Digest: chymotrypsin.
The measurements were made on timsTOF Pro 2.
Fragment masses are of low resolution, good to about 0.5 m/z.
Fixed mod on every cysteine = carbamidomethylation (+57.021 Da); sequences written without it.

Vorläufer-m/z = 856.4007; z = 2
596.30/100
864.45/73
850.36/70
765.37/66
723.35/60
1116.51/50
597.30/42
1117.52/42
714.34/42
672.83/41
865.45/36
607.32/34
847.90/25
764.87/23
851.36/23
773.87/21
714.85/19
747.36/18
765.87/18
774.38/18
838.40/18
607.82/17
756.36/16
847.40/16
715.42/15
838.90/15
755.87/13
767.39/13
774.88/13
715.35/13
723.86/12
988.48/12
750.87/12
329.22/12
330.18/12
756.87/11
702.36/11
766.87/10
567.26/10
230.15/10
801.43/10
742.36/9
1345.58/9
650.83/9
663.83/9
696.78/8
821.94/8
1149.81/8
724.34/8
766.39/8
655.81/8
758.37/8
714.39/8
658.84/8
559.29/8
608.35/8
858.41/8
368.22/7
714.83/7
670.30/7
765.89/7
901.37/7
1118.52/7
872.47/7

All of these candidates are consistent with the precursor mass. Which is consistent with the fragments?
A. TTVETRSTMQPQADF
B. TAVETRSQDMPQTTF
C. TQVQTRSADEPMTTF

TQVQTRSADEPMTTF (C). Looking at matched b and y ions, we get 1 for A, 10 for B and 12 for C.

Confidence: 0.98
Ion assignments: b2 230.15; b3 329.22; y3 368.22; y5 596.30; y5 iso1 597.30; b11^2 607.32; b12^2 672.83; b6 714.34; b13^2 723.35; b14^2 773.87; b7 801.43; parent-H2O^2 847.40; b8 872.47; b10 1116.51; b10 iso1 1117.52